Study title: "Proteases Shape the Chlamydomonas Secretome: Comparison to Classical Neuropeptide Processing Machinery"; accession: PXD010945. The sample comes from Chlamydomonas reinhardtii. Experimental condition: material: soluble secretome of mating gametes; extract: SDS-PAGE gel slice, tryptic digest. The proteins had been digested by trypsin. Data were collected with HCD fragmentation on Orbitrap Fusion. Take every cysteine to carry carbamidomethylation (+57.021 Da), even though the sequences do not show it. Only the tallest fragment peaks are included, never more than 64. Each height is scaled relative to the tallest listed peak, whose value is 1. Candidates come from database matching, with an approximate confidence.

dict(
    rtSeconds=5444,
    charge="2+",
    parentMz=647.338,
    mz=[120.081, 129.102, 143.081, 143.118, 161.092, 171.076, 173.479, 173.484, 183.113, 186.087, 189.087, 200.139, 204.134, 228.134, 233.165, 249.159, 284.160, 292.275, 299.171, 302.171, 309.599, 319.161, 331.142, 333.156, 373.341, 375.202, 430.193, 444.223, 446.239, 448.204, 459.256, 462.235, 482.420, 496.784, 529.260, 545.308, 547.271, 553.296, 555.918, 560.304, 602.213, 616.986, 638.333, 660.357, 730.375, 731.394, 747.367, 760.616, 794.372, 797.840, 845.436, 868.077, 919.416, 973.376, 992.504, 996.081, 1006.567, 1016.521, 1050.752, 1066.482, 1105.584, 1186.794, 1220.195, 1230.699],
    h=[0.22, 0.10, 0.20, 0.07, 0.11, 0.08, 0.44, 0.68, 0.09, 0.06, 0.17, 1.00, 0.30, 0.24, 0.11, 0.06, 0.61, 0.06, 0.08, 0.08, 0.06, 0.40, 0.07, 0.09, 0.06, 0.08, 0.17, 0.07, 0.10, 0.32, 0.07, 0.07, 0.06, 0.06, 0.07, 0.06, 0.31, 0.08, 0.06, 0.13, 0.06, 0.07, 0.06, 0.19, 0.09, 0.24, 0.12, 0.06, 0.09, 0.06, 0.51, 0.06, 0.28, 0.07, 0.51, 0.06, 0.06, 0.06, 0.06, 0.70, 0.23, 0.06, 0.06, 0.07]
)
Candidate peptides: {"STLFNALVEN[Deamidated]GK": "99%"}
Modified residues: deamidation on N10
Elemental formula: C57H92N14O20
Calculated monoisotopic mass: 1292.6612 Da
Backbone bonds with an ion: 9 of 11
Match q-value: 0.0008
Protein match: Obg-like ATPase 1 (CHLRE_13g562150v5, A0A2K3CYZ7)
Residues: 49-60
Species: Chlamydomonas reinhardtii
Measured neutral mass: 1292.661 Da
Interpreted peaks: 120.081 imm F, 129.102 y1-H2O, 161.092 a2, 171.076 b2-H2O, 186.087 int. NA, 189.087 b2, 204.134 y2, 284.160 b3-H2O, 299.171 int. NAL, 302.171 b3, 319.161 y3, 333.156 int. FNA, 375.202 int. LFN, 430.193 y4-H2O, 446.239 int. LFNA, 448.204 y4, 529.260 y5-H2O, 547.271 y5, 553.296 y10++, 638.333 precursor-H2O++, 660.357 y6, 730.375 b7-NH3, 731.394 y7, 845.436 y8, 992.504 y9, 1105.584 y10